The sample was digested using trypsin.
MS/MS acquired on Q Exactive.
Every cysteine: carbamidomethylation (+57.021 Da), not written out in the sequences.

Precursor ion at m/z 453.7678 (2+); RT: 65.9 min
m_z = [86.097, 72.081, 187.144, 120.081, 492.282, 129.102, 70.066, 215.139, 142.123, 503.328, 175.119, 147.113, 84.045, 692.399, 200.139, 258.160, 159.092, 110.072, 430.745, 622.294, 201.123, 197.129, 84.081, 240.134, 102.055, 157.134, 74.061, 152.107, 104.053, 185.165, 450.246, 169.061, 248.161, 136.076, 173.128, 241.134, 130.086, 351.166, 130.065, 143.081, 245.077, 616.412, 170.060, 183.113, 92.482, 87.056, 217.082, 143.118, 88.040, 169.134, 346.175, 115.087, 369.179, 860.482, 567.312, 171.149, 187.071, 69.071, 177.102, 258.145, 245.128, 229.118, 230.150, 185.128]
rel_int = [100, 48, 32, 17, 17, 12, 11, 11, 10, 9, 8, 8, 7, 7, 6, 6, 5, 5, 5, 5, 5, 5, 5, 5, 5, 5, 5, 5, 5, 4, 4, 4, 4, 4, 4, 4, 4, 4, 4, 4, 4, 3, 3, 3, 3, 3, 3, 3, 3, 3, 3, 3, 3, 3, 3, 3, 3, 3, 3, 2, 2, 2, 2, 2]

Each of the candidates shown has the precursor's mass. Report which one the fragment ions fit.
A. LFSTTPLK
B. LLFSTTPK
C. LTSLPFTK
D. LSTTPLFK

C, which is LTSLPFTK. A count of matched b and y ions gives 1 for A, 1 for B, 5 for C and 2 for D.

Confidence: 0.95
Assignments:
mz,ion
147.113,y1
248.161,y2
492.282,y4
692.399,y6
215.139,b2
129.102,y1-H2O
130.086,y1-NH3
230.150,y2-H2O
197.129,b2-H2O
187.144,a2
173.128,SL-CO internal
183.113,SL-H2O internal
201.123,SL internal
245.128,PF internal
346.175,PFT internal
70.066,immonium P
74.061,immonium T
84.081,immonium K-NH3
86.097,immonium L/I
120.081,immonium F